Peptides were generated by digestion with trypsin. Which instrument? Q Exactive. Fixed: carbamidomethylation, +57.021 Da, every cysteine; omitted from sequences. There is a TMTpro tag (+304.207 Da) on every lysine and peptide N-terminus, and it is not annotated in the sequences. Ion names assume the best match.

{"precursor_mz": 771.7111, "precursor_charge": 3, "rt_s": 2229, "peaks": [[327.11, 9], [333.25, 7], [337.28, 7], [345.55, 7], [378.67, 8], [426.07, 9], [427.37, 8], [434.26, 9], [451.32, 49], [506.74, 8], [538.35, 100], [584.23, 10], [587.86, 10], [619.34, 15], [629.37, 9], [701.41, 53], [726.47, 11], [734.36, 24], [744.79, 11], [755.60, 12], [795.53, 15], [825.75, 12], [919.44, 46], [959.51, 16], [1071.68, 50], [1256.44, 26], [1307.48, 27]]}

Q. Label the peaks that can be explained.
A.
  434.26 b(1)
  451.32 y(1)
  538.35 y(2)
  619.34 b(3)
  701.41 y(3)
  734.36 b(4)
  919.44 b(6)

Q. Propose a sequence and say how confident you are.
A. ENADGQTETCTTYSK (confident, 99%)

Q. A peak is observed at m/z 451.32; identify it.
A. The peak at m/z 451.32 is y(1): the last residue (K), charge 1+.

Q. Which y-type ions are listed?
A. y1, y2 and y3.

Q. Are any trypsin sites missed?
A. Count: 0.